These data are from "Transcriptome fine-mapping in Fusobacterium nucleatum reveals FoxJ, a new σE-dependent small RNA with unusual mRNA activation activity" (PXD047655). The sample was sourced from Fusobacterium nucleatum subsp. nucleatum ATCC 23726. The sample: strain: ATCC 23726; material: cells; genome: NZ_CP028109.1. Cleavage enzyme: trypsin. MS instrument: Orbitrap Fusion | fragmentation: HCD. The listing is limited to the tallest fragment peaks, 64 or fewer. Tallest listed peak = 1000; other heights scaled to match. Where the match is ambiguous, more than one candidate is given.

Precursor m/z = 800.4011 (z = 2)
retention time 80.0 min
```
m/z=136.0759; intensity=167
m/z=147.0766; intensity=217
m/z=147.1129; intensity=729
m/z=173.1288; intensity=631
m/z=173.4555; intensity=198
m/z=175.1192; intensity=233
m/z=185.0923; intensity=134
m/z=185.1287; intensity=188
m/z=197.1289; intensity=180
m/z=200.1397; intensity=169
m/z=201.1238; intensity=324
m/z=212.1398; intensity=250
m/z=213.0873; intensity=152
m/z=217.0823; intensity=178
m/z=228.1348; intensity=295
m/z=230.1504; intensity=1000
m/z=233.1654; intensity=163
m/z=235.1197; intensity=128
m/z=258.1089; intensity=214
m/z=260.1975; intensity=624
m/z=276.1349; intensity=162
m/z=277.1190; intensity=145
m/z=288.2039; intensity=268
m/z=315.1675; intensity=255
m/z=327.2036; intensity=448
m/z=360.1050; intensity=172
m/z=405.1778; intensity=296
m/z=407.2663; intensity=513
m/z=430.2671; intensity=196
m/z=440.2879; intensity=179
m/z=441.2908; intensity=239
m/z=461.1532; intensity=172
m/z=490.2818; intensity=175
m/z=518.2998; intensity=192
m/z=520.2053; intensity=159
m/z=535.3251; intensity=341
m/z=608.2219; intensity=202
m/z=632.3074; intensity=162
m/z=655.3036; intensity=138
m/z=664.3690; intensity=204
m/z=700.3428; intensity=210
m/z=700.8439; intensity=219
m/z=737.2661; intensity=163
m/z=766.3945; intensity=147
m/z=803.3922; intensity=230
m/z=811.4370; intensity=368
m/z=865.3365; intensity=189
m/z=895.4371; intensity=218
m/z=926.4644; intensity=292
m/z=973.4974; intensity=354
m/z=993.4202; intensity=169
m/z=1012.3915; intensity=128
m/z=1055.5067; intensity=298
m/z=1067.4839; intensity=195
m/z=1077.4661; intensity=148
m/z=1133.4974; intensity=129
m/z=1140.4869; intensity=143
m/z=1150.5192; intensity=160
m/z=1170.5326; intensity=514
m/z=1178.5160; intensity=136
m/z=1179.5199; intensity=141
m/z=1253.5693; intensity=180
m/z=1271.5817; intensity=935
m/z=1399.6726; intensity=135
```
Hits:
1. VTKTDEDFEQFIK (confidence 99%)
Modifications: none; Molecular formula: C72H110N16O25; Monoisotopic mass: 1598.7828 Da; Share of listed intensity explained: 58%; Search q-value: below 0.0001; Protein match: Glutaconate CoA-transferase subunit A (gctA, D5RC25); Position in protein: 268-280; Protein's organism: Fusobacterium nucleatum; Precursor neutral mass: 1598.788 Da
Ion assignments: y1 at 147.1129 | y2 at 260.1975 | y3 at 407.2663 | y4 at 535.3251 | y5 at 664.3690 | y6 at 811.4370 | y7 at 926.4644 | y8 at 1055.5067 | y9 at 1170.5326 | y10 at 1271.5817 | y11 at 1399.6726 | y11++ at 700.3428 | b2 at 201.1238 | b4 at 430.2671 | y4-NH3 at 518.2998 | y10-H2O at 1253.5693 | a2 at 173.1288 | internal TK-H2O at 212.1398 | internal TD at 217.0823 | internal TK at 230.1504 | internal EQ at 258.1089 | internal QF at 276.1349 | internal FE at 277.1190 | internal DED at 360.1050 | internal FEQ at 405.1778 | internal TDED at 461.1532 | internal DFEQ at 520.2053 | y11++ iso1 at 700.8439